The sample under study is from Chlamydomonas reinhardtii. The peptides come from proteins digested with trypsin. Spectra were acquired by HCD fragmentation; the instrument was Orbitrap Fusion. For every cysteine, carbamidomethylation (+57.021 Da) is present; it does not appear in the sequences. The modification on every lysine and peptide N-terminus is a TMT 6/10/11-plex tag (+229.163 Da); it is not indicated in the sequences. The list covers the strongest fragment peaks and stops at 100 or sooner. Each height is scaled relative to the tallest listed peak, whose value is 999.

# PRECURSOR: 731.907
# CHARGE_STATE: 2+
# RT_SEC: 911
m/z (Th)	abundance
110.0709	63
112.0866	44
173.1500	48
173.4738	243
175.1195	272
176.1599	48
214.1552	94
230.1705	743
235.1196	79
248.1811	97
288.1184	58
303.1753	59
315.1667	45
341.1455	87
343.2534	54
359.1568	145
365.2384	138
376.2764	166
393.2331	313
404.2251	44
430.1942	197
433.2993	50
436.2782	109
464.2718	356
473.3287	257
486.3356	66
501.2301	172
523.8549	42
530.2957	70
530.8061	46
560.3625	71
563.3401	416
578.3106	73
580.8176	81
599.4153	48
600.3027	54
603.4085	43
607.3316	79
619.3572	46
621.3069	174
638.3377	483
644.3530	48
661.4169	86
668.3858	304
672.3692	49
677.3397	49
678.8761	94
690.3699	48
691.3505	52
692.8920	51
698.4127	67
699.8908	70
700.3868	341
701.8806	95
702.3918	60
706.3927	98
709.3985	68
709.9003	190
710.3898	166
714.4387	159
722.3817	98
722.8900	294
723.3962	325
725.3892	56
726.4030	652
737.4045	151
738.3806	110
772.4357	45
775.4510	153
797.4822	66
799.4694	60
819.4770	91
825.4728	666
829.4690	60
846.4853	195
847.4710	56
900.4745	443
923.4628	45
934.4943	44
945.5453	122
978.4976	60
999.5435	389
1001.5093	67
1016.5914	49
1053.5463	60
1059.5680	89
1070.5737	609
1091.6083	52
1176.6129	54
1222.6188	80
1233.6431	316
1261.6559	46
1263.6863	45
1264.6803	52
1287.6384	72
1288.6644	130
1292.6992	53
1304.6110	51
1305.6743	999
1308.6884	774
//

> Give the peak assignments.
y1 +R (175.1195), y3 +AG (303.1753), y4 +T (404.2251), y6 +PH (638.3377), y7 +V (737.4045), y8 +Y (900.4745), y9 +V (999.5435), y10 +A (1070.5737), b1 +Y (393.2331), b2 +A (464.2718), b3 +V (563.3401), b4 +Y (726.4030), b5 +V (825.4728), b7^2+ +PH (530.2957), b8^2+ +T (580.8176), y6-17 (621.3069), y10-17 (1053.5463), b9-18^2+ (607.3316), a1 (365.2384), a2 (436.2782), a4 (698.4127), a5 (797.4822), precursor-18^2+ (722.8900), precursor-17^2+ (723.3962), PH internal (235.1196), imm. H (110.0709), imm. R-17 (112.0866), tag ion (230.1705)

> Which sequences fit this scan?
{"YAVYVPHTAGR": "99%"}